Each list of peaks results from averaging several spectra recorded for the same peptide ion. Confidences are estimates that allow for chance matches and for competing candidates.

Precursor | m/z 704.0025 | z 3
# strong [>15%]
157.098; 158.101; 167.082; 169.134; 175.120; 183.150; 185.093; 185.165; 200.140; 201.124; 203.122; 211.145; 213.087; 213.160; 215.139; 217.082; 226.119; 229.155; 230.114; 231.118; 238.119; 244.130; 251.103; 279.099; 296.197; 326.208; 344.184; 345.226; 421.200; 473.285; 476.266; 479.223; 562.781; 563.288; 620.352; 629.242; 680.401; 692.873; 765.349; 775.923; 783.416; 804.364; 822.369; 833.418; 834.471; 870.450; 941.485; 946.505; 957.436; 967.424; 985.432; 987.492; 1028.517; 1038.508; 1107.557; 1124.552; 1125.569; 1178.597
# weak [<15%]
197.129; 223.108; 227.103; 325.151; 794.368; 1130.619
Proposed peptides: {"PWHSWAGYPSASYFNIAR": "secure, 99%"}
Monoisotopic mass: 2108.9857 Da | Bond coverage: 11 of 17 | Order not shown by the fragments: P1-H3, S4-A6, N15-A17
Assigned peaks:
175.120: y1
421.200: b3
473.285: y4
563.288: y10++
620.352: y5
765.349: b6
783.416: y6
794.368: a7
804.364: b7-H2O
822.369: b7
870.450: y7
941.485: y8
957.436: a8
967.424: b8-H2O
985.432: b8
1028.517: y9
1107.557: y10-H2O
1125.569: y10

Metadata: Sample source (organism): Escherichia coli. The experiment used HCD for fragmentation.